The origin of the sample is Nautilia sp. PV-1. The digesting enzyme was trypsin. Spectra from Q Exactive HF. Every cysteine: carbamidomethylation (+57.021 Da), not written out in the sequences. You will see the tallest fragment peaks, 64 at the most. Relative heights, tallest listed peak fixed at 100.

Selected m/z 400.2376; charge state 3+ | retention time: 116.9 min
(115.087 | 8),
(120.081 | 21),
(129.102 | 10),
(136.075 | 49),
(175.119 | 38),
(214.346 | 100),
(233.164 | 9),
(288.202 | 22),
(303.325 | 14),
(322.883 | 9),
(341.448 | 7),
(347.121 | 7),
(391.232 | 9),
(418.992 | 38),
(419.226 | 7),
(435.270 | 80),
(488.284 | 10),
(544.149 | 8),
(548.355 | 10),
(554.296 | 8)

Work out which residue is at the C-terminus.
Arginine (R)

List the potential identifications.
YKVYPLFIR
Chance of being right: 0.99

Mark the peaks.
175.12 [y1]; 288.20 [y2]; 435.27 [y3]; 548.36 [y4]; 391.23 [b3]; 554.30 [b4]; 488.28 [int. KVYP]; 120.08 [immonium F]; 136.08 [immonium Y]

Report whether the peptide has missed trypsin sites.
Yes: after K2 (1 in all).

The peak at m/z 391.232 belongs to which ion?
The peak at m/z 391.232 is the ion b3, which here means the first 3 residues (YKV), charge 1+.